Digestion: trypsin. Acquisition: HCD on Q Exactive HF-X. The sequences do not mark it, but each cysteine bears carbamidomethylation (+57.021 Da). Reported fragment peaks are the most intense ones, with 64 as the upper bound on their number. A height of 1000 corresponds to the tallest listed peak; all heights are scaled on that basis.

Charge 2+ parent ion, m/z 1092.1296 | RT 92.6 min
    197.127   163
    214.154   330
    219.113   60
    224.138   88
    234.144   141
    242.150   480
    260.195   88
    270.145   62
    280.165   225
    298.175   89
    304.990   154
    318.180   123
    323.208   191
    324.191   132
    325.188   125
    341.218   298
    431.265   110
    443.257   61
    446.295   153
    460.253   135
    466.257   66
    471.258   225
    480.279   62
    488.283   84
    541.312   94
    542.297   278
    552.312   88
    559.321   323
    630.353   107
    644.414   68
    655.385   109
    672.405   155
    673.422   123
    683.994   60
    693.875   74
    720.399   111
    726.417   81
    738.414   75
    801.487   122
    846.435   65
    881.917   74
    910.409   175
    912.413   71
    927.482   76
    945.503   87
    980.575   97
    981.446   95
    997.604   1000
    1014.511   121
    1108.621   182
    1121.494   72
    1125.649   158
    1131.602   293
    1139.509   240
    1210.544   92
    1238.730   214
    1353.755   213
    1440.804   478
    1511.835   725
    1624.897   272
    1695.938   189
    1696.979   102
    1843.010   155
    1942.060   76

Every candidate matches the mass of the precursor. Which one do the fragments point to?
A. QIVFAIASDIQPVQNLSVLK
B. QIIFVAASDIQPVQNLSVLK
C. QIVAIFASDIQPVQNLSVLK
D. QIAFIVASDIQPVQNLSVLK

QIVFAIASDIQPVQNLSVLK, option A. Ion types: b and y; matched: 19 for A, 14 for B, 16 for C and 15 for D.

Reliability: 0.99
Labelled peaks:
* 260.195 = y2
* 446.295 = y4
* 673.422 = y6
* 801.487 = y7
* 997.604 = y9
* 1125.649 = y10
* 1238.730 = y11
* 1353.755 = y12
* 1440.804 = y13
* 1511.835 = y14
* 1695.938 = y16
* 1843.010 = y17
* 242.150 = b2
* 341.218 = b3
* 488.283 = b4
* 559.321 = b5
* 672.405 = b6
* 945.503 = b9
* 1624.897 = b15
* 980.575 = y9-NH3
* 1108.621 = y10-NH3
* 224.138 = b2-H2O
* 323.208 = b3-H2O
* 324.191 = b3-NH3
* 471.258 = b4-NH3
* 541.312 = b5-H2O
* 542.297 = b5-NH3
* 655.385 = b6-NH3
* 726.417 = b7-NH3
* 927.482 = b9-H2O
* 214.154 = a2
* 644.414 = a6
* 197.127 = int PV
* 219.113 = int FA
* 318.180 = int VFA
* 325.188 = int QPV
* 431.265 = int IVFA
* 552.312 = int PVQNL